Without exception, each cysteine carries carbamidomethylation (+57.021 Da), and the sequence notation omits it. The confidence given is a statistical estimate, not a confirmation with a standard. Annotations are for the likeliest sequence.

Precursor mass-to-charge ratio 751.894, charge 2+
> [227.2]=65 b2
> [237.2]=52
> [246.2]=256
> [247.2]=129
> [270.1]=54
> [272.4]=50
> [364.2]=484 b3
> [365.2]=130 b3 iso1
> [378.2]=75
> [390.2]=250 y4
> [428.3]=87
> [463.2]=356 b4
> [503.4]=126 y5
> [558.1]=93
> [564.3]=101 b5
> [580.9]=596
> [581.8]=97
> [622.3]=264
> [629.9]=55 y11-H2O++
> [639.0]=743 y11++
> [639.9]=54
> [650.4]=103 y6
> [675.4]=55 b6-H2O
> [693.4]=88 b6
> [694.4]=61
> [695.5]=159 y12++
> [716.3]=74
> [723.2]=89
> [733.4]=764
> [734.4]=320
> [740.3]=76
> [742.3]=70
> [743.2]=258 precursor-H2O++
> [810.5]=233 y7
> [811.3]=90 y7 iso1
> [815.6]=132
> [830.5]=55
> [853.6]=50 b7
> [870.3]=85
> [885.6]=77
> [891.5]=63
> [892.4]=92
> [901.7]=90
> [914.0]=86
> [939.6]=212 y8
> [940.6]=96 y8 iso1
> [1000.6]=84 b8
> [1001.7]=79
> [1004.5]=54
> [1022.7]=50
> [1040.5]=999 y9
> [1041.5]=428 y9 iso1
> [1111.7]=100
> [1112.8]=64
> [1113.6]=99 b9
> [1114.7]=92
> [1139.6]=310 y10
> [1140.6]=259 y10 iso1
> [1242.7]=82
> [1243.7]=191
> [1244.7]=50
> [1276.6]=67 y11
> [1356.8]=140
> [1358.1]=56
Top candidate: ILHVTECFLGGTR, 99%
PTMs: only the fixed ones
Molecular formula: C66H107N19O19S
Matched intensity: 55%
Observed mass: 1501.773 Da

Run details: The sample comes from Cutibacterium granulosum DSM 20700. Proteolysis was carried out with trypsin. How were the spectra acquired? On Orbitrap Fusion Lumos, using CID. Fragment masses are of low resolution, good to about 0.5 m/z.